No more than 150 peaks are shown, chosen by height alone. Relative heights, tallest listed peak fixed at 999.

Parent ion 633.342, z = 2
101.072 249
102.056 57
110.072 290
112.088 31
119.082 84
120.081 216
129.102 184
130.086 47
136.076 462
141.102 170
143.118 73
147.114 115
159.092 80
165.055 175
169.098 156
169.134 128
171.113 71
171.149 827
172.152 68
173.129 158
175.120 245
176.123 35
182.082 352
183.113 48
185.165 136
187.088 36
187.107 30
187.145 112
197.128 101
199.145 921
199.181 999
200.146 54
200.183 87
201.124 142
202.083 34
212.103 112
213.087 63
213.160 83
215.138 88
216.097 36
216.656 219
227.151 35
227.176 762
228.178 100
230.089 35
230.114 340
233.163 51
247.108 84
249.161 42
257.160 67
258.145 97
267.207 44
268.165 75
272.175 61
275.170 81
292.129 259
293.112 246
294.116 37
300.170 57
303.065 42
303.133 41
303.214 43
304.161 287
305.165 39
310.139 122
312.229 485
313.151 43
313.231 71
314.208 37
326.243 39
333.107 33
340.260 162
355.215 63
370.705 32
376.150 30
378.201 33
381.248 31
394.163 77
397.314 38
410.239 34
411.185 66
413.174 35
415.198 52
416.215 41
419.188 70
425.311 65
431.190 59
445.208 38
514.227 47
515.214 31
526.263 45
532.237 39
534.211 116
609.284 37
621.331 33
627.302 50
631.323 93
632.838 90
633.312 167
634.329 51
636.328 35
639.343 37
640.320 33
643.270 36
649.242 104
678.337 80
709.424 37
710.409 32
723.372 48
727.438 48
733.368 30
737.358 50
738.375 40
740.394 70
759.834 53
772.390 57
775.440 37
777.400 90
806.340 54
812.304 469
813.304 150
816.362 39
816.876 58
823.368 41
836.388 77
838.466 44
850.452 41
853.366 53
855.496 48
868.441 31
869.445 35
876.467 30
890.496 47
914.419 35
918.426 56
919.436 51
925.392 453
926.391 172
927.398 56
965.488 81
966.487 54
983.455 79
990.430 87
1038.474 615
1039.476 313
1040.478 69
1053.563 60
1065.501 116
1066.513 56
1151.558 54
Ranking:
1. VVLLSNTQTQY (99%)
Monoisotopic mass: 1264.6663 Da | Explained intensity: 28% | Backbone bonds with an ion: 7 of 10
Annotated peaks:
ion	m/z
b2	199.145
a2	171.149
b3	312.229
Y immonium	136.076
y1	182.082
y2-H2O	292.129
Q immonium	101.072
y2-NH3	293.112
y2	310.139
y3-NH3	394.163
b3 isotope	313.231
a2 isotope	172.152
y3	411.185
b4	425.311
int(SNTQ)	431.190
b2 isotope	200.146
b7	727.438
b8	855.496
b8-NH3	838.466
y7-H2O	823.368
int(SNT)	303.133
int(LSNT)	416.215
int(VLL)	326.243
int(NTQT)	445.208
int(LLS)	314.208
y2-NH3 isotope	294.116
b7-H2O	709.424
b7-NH3	710.409

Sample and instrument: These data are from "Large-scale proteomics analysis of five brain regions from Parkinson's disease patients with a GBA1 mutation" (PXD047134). Source organism: Homo sapiens. Tissue lysed in 5% SDS, S-Trap digestion with trypsin, nanoUPLC C18 (T3 HSS) 150 min gradient, Q Exactive HFX, data-dependent acquisition Top20. Proteins were proteolysed with trypsin. Fragmentation used: HCD.